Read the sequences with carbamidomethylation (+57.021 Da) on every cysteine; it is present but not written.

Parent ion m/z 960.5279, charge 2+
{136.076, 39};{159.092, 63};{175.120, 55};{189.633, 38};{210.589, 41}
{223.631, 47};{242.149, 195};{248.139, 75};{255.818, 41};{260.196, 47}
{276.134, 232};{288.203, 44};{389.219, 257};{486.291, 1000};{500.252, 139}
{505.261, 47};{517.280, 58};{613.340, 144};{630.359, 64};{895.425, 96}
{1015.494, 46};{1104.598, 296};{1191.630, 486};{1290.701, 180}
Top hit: QFIQLVSPSSFSIPEIK (confidence 0.99)
Modified residues: none | Molecular formula: C90H142N20O26 | Intensity explained: 85% | Bonds covered: 8 of 16 | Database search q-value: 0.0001 | Protein match: site-specific DNA-methyltransferase (adenine-specific) (NVIE_009150, A0A060HIJ7) | Taxon: Nitrososphaera viennensis | Observed mass: 1919.041 Da
Peak assignments: {"242.15": "int(IQ)", "248.14": "a2", "260.20": "y2", "276.13": "b2", "389.22": "b3", "486.29": "y4", "500.25": "b4-NH3", "517.28": "b4", "613.34": "b5-NH3", "630.36": "b5", "1104.60": "y10", "1191.63": "y11", "1290.70": "y12"}

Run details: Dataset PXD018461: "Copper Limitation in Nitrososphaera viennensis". Material from Nitrososphaera viennensis EN76 was analysed. Sample conditions: strain: EN76; material: cells; treatment: copper limitation (TETA chelator); time: 13 days; extract: TRIzol protein extract. For digestion, trypsin was used. Measurements were performed with Q Exactive Plus as the instrument. Where isotope peaks gave a fragment's charge, it was converted to its singly charged m/z.